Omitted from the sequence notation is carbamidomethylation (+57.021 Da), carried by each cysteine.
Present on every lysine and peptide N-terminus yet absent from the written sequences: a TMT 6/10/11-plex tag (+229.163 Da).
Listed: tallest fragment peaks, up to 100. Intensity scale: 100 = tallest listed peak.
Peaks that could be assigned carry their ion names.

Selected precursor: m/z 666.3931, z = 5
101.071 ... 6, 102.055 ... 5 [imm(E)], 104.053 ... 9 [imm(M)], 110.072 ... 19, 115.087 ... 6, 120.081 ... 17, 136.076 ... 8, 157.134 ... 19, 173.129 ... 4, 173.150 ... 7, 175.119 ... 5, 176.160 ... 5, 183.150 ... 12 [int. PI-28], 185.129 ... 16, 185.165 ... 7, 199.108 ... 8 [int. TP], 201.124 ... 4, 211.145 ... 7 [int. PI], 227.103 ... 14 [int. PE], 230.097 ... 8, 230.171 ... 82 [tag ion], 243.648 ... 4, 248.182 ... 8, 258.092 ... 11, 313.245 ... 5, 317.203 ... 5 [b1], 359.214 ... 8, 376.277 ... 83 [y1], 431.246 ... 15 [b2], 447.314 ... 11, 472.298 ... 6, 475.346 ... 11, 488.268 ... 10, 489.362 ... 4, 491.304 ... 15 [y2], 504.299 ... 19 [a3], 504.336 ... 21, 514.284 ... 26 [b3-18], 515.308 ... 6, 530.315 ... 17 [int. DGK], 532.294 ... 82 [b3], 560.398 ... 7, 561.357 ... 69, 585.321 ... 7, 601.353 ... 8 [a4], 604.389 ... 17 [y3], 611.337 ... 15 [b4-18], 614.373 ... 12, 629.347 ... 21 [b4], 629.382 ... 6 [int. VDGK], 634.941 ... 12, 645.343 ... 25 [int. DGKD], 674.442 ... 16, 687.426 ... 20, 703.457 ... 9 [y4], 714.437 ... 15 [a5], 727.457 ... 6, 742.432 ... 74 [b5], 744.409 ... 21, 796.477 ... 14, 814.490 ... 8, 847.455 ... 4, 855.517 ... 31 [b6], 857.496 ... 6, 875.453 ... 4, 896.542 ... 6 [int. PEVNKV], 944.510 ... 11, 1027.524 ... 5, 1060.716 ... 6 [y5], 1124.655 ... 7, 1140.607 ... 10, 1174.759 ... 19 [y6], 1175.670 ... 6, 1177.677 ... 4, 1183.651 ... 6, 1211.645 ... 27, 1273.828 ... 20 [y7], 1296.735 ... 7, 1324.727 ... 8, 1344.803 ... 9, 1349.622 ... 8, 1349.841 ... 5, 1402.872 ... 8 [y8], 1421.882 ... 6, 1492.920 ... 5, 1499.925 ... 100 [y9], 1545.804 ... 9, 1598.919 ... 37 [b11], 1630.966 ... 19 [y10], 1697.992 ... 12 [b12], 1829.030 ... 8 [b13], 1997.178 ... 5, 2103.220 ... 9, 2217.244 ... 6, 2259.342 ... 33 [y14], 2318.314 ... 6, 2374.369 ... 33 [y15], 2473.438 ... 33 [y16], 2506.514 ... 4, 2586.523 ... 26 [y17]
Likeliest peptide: SNTPILVDGKDVMPEVNKVLDK (secure)
Modified residues: only the fixed ones
Mass error: -0.1 ppm
Bonds covered: 19 of 21
Organism: Homo sapiens
Neutral mass: 3326.929 Da

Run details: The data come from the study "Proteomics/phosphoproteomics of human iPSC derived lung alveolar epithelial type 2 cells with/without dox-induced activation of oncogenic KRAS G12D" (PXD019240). The sample was obtained from Homo sapiens. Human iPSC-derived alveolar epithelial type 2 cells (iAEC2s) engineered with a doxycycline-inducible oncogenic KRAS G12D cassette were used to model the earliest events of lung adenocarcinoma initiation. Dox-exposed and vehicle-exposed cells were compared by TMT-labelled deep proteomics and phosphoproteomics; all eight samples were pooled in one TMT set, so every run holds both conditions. Cleaved with trypsin. Instrument used: Q Exactive HF-X. The software merged each recognised isotope cluster into one peak at charge 1.